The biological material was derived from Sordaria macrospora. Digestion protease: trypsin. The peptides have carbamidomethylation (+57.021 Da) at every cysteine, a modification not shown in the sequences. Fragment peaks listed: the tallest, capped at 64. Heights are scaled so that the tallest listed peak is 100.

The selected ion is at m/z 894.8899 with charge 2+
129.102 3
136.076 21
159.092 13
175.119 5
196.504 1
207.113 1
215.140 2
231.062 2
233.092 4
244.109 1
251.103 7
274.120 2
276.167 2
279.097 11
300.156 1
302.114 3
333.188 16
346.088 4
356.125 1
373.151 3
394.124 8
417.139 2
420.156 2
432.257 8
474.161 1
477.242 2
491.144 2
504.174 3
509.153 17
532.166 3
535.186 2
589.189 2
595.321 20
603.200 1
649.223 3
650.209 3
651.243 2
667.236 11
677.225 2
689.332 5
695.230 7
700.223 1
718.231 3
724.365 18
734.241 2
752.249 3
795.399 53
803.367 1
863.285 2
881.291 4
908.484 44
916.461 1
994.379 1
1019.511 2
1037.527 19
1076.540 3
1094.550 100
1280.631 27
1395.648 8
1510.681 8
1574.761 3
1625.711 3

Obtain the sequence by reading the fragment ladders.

The precursor's neutral mass is 1787.765 Da, given m/z 894.8899 and charge 2+.

Start at 19.018 (water plus a proton) and follow the y series from the C-terminus:
y1 175.119: +156.101 = R
y2 276.167: +101.048 = T
y3 333.188: +57.021 = G
y4 432.257: +99.069 = V
y5 595.321: +163.064 = Y
y6 724.365: +129.044 = E
y7 795.399: +71.034 = A
y8 908.484: +113.085 = L/I
y9 1037.527: +129.043 = E
y10 1094.550: +57.023 = G
y11 1280.631: +186.081 = W
y12 1395.648: +115.017 = D
y13 1510.681: +115.033 = D
y14 1625.711: +115.030 = D
From the last y ion to the intact peptide (MH+): 163.06 = Y

b series, read from the N-terminus, beginning at a proton (1.007):
b2 279.097: +278.090 = perhaps D + Y, or F + M, or M + M(+15.99) (order unknown)
b3 394.124: +115.027 = D
b4 509.153: +115.029 = D
b5 695.230: +186.077 = W
b6 752.249: +57.019 = G
b7 881.291: +129.042 = E
b8 994.379: +113.088 = L/I

The spectrum matches YDDDWGEIAEYVGTR, whose calculated mass is 1787.764 Da. Note that the steps do not separate L from I.

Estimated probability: 99%
Fragment matches: 1094.55 = y10+, 795.40 = y7+, 908.48 = y8+, 1280.63 = y11+, 136.08 = imm Y, 595.32 = y5+, 1037.53 = y9+, 724.37 = y6+, 509.15 = b4+, 333.19 = y3+, 159.09 = imm W, 279.10 = b2+, 667.24 = a5+, 432.26 = y4+, 1395.65 = y12+, 394.12 = b3+, 1510.68 = y13+, 251.10 = a2+, 695.23 = b5+, 175.12 = y1+, 689.33 = y12-H2O++, 346.09 = internal DDD, 881.29 = b7+, 302.11 = internal DW, 1076.54 = y10-H2O+, 373.15 = internal WGE, 532.17 = internal DDDW, 752.25 = b6+, 1625.71 = y14+, 417.14 = internal DDW, 677.23 = b5-H2O+, 863.29 = b7-H2O+, 274.12 = internal DW-CO, 491.14 = b4-H2O+, 231.06 = internal DD, 734.24 = b6-H2O+, 276.17 = y2+, 1019.51 = y9-H2O+, 244.11 = internal WG, 300.16 = internal GEI, 994.38 = b8+, 474.16 = internal DDWG